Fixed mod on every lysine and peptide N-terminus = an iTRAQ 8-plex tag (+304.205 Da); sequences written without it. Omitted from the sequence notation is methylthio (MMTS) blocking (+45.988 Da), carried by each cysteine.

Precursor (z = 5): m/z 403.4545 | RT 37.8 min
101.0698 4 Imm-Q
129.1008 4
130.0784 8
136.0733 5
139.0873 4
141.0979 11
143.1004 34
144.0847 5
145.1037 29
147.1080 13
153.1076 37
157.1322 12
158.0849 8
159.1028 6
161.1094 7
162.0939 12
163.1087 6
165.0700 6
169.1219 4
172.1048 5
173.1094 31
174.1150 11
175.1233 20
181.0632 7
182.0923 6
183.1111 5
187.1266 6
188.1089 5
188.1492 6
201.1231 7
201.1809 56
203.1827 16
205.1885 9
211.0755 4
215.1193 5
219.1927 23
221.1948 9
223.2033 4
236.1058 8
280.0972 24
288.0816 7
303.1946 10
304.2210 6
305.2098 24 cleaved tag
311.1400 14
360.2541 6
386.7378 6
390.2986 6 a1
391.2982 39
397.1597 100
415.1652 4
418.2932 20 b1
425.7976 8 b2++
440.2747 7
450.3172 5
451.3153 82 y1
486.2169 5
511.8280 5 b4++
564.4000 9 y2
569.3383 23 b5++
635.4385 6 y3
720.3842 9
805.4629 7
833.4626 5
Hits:
1. LKGDDLQAIK - 99%
Modified residues: only the fixed ones
Calculated mass: 2012.2398 Da
Share of listed intensity explained: 21%
Bond coverage: 7 of 9
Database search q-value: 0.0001

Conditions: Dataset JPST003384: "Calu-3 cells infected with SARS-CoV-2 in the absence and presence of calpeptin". Sample source (organism): Homo sapiens. Sample details: strain: Calu-3; material: cells. Proteins were subjected to digestion with trypsin. Mass spectrometer: TripleTOF 5600.